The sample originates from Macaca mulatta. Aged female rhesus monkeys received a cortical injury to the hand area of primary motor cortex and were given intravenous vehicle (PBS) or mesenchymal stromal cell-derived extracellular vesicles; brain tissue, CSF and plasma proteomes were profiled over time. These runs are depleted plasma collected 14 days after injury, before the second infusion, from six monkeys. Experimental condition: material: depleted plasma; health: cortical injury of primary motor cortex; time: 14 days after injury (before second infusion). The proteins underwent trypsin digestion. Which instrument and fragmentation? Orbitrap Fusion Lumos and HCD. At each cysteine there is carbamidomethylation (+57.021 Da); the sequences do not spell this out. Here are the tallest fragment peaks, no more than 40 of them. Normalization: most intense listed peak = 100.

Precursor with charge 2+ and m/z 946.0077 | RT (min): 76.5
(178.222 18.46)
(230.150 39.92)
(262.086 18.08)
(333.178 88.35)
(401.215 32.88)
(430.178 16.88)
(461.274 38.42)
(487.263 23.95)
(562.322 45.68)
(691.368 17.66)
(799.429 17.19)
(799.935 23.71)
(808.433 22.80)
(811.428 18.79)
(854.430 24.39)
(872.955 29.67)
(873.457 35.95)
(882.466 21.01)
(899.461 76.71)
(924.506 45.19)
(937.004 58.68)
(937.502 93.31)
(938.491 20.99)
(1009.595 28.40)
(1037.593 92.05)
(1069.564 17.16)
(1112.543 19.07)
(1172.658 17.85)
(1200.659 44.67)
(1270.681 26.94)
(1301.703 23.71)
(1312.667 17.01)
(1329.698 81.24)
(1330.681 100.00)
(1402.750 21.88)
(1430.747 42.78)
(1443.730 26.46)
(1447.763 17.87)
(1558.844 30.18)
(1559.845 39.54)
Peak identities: {"230.150": "int(TK)", "333.178": "y3", "461.274": "y4", "562.322": "y5", "691.368": "y6", "799.429": "b14-18(2+)", "799.935": "b14-18(2+) 13C", "808.433": "b14(2+)", "811.428": "b7", "854.430": "y7", "872.955": "b15(2+)", "873.457": "b15(2+) 13C", "924.506": "b8", "937.004": "parent-18(2+)", "937.502": "parent-17(2+)", "1009.595": "a9", "1037.593": "b9", "1172.658": "a10", "1200.659": "b10", "1301.703": "a11", "1312.667": "b11-17", "1329.698": "b11", "1402.750": "a12", "1430.747": "b12", "1558.844": "b13", "1559.845": "b13 13C"}
Shortlist:
- RPWNVASLIYETKGEK [99%]
Calculated monoisotopic mass: 1889.9999 Da
Precursor error: +0.5 ppm
Matched intensity: 70%
Source protein: Complement component C9 (C9, F7GRY2)
Organism: Macaca mulatta
Residues whose order the peaks leave open: R1-S7